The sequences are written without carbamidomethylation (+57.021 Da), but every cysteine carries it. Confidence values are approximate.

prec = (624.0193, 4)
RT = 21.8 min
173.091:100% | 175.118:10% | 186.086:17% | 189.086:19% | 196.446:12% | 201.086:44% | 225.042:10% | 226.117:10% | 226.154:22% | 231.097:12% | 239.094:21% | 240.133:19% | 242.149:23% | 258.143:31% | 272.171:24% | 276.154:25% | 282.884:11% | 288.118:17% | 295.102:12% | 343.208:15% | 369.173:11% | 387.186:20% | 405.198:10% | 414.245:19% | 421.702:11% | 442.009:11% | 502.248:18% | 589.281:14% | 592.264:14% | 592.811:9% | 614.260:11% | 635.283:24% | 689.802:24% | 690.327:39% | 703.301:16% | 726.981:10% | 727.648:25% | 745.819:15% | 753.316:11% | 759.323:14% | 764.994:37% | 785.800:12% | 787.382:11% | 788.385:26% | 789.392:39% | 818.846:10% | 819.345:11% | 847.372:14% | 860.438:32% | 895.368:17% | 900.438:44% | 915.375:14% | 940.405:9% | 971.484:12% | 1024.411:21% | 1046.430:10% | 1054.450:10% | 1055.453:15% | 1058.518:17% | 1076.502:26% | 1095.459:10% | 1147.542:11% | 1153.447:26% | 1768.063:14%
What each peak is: 276.154 -> y2 +EK, 405.198 -> y3 +E, 635.283 -> y5 +TE, 895.368 -> y7 +EM, 1024.411 -> y8 +E, 1153.447 -> y9 +E, 689.802 -> y11++ +PK, 818.846 -> y13++ +EE, 940.405 -> y15++ +DK, 1054.450 -> y17++ +NN, 703.301 -> y17+++, 726.981 -> y18+++ +A, 764.994 -> y19+++ +N, 201.086 -> b2 +AE, 258.143 -> y2-H2O, 387.186 -> y3-H2O, 173.091 -> a2, 819.345 -> y13++ M+1
Top hit: AENANNDKEEPKEEEMTEEEK
How sure: very strong
Also possible: -
Matched intensity: 36%
Bond coverage: 12 of 20
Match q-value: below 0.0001
Species: Sparus aurata
Stretches of unproven order: A1-E2, D7-K8, P11-K12, E15-M16, T17-E18, E20-K21
Probably co-isolated: VASEAVTSPEEK [z=2] - 502.248 -> y4, 589.281 -> y5, 690.327 -> y6, 789.392 -> y7, 860.438 -> y8, 1076.502 -> y10, 1147.542 -> y11

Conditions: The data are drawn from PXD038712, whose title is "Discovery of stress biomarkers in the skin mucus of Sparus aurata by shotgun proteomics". The sample was prepared from Sparus aurata. Sample conditions: material: skin mucus; treatment: hypoxia. The proteins were cleaved with trypsin. Instrument used: Q Exactive.